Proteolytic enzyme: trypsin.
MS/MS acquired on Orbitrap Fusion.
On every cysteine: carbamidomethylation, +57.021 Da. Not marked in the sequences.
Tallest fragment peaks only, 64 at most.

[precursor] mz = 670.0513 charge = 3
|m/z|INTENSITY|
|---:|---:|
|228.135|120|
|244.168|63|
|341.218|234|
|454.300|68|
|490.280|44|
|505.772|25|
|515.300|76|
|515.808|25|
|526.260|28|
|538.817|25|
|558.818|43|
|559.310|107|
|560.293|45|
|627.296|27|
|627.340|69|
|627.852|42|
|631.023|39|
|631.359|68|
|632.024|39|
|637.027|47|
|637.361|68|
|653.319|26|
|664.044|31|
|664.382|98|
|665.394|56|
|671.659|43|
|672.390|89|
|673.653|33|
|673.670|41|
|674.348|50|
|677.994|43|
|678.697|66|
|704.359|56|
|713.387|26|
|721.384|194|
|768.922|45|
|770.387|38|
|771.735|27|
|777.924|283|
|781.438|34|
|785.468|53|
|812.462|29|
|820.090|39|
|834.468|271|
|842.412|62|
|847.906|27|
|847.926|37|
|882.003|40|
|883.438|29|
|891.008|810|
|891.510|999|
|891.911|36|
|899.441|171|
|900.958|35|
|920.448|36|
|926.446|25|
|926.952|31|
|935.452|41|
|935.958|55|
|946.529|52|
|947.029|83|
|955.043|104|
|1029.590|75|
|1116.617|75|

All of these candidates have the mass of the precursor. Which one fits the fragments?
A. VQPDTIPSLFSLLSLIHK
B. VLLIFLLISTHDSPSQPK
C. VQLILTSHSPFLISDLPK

Answer C: VQLILTSHSPFLISDLPK.

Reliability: 0.99
Fragment matches: b2 = 228.135 | y2 = 244.168 | b3 = 341.218 | b4 = 454.300 | b9(2+) = 490.280 | y9(2+) = 515.300 | b10(2+) = 538.817 | y10(2+) = 558.818 | y5 = 559.310 | y11(2+) = 627.340 | y17(3+) = 637.027 | y17(3+) iso1 = 637.361 | parent-18(3+) = 664.044 | parent-17(3+) = 664.382 | y6 = 672.390 | y13(2+) = 721.384 | y14-18(2+) = 768.922 | y14(2+) = 777.924 | y7 = 785.468 | y15(2+) = 834.468 | y16-18(2+) = 882.003 | y16(2+) = 891.008 | y16(2+) iso1 = 891.510 | y17-17(2+) = 946.529 | y17-17(2+) iso1 = 947.029 | y17(2+) = 955.043 | y9 = 1029.590 | y10 = 1116.617